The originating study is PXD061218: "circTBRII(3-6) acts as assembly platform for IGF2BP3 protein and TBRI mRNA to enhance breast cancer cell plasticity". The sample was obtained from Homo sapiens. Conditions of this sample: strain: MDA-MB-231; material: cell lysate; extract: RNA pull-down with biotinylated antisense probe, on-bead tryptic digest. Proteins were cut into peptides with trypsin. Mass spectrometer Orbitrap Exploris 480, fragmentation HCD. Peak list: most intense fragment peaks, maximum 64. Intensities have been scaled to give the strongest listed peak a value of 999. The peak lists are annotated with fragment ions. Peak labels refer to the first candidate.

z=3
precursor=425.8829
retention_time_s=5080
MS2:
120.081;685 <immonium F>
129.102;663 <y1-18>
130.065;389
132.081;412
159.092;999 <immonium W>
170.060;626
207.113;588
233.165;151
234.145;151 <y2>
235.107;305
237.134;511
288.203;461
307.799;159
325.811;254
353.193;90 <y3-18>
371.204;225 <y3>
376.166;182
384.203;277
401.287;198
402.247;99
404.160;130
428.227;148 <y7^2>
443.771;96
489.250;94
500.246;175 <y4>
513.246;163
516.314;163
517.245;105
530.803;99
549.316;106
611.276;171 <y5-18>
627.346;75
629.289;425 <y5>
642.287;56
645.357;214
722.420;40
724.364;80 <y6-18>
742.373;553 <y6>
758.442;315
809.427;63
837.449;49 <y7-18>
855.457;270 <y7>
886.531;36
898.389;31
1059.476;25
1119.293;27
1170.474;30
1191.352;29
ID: WSFLLEEHSK
Chance of being right: 99%
Modified residues: none | Mass error: -2.1 ppm | Intensity explained: 42% | Bond coverage: 6 of 9 | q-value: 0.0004 | From protein: SWI/SNF-related matrix-associated actin-dependent regulator of chromatin subfamily A-like protein 1 (SMARCAL1, Q9NZC9) | Protein positions: 372-381 | Taxon: Homo sapiens